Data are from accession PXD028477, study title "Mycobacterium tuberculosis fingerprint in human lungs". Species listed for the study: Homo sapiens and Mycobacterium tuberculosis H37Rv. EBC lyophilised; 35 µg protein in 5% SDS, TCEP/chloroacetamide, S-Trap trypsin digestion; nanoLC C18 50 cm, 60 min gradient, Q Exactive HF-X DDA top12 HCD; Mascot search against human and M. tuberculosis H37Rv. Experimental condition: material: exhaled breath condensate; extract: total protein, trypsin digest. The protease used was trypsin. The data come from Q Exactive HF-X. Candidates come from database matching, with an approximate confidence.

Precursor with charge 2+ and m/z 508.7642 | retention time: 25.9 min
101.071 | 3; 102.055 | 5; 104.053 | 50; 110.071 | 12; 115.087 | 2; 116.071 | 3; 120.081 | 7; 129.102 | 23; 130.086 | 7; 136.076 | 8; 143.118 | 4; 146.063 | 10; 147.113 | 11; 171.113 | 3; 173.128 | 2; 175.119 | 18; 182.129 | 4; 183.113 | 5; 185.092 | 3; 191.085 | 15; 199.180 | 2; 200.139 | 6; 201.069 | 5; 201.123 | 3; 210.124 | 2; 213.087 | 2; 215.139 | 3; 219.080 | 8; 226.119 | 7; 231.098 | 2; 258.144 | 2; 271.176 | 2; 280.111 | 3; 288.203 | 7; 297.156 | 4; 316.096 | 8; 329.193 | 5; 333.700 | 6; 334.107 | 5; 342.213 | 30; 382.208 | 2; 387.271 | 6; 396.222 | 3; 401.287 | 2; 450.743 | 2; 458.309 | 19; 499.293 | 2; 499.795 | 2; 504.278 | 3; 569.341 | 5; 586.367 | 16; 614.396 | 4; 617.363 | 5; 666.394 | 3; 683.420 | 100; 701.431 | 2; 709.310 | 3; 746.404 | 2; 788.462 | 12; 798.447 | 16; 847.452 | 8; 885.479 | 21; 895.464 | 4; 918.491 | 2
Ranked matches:
#1 MSDPQAVLR (very strong)
Modified residues: none
Chemical formula: C42H73N13O14S
Mass error: +1.8 ppm
Explained intensity: 66%
Bonds covered: 8 of 8
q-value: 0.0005
From protein: Pigment epithelium-derived factor (SERPINF1, Q95121)
Position in protein: 242-250
Species: Bos taurus
Precursor neutral mass: 1015.514 Da
Residues whose order the peaks leave open: none
Fragment assignments: [(101.071, "Imm-Q"), (104.053, "Imm-M"), (143.118, "internal AV-CO"), (171.113, "internal AV"), (175.119, "y1"), (185.092, "internal DP-CO"), (191.085, "a2"), (201.069, "b2-H2O"), (213.087, "internal DP"), (219.080, "b2"), (226.119, "internal PQ"), (271.176, "y2-NH3"), (288.203, "y2"), (297.156, "internal PQA"), (316.096, "b3-H2O"), (333.700, "y6-NH3++"), (334.107, "b3"), (342.213, "y6++"), (387.271, "y3"), (396.222, "internal PQAV"), (458.309, "y4"), (569.341, "y5-NH3"), (586.367, "y5"), (666.394, "y6-NH3"), (683.420, "y6"), (798.447, "y7"), (885.479, "y8")]